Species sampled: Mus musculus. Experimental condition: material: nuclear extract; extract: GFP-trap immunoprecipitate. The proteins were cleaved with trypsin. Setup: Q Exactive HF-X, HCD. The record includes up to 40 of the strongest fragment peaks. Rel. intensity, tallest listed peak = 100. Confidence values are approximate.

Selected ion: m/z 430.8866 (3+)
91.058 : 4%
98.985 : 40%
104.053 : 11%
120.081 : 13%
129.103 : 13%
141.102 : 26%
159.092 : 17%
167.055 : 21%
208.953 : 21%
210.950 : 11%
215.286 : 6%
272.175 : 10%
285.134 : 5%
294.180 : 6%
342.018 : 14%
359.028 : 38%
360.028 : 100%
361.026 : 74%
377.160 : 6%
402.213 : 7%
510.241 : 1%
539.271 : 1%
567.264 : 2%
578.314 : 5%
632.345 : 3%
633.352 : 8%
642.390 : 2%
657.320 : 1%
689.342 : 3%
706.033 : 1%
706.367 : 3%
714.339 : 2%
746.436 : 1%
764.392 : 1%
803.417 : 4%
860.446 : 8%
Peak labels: 294.18 is y2 +FK; 578.31 is y4 +FH; 706.37 is y5 +Q; 803.42 is y6 +P; 402.21 is y6++; 860.45 is y7 +G; 129.10 is y1-H2O; 689.34 is y5-NH3; 272.18 is a2; 104.05 is imm(M); 120.08 is imm(F); 159.09 is imm(W)
Plausible peptides:
1. LWMGPQFHFK [99%]
Modifications: none
Monoisotopic mass: 1289.6379 Da
Precursor mass error: +0.0 ppm
Intensity explained: 20%
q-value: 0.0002
Protein: BCAS3 microtubule associated cell migration factor (Bcas3, Q8CCN5)
Residues: 738-747